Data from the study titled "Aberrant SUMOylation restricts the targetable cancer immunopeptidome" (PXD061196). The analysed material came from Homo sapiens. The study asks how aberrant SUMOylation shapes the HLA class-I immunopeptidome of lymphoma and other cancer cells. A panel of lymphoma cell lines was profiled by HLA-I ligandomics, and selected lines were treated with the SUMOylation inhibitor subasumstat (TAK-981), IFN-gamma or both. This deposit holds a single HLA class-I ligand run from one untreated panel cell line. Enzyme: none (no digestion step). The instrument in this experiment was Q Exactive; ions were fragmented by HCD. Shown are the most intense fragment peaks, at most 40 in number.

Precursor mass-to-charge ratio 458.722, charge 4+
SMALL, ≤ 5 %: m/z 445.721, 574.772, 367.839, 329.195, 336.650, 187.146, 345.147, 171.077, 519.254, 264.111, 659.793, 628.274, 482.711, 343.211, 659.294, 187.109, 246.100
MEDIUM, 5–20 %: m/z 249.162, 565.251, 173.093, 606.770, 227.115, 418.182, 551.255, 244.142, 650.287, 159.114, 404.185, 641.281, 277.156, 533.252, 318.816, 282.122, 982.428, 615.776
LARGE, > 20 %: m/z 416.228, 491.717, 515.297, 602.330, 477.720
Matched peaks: y2 +PG at 173.093 | y3 +R at 329.195 | y4 +S at 416.228 | y5 +V at 515.297 | y6 +S at 602.330 | b3 +GSH at 282.122 | b6++ +SM(+15.99)R at 336.650 | b7++ +Y at 418.182 | b8 +F at 982.428 | b8++ at 491.717 | b9++ +F at 565.251 | b10++ +T at 615.776 | b11++ +S at 659.294 | b3-H2O at 264.111 | b8-H2O++ at 482.711 | b10-H2O++ at 606.770 | b11-H2O++ at 650.287 | internal SV-CO at 159.114 | internal SV at 187.109 | internal SR at 244.142 | internal VSR at 343.211 | b11++ isotope at 659.793
Possible peptides:
  GSHSM(+15.99)RYFFTSVSRPG	confident, 99%
Mods: oxidation on M5 | Formula: C80H118N24O24S | Monoisotopic mass: 1830.8472 Da | Explained intensity: 71% | Cleavages seen: 10 of 15 | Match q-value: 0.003 | Protein: HLA class I histocompatibility antigen, A alpha chain (HLA-A, P04439) | Location: 25-40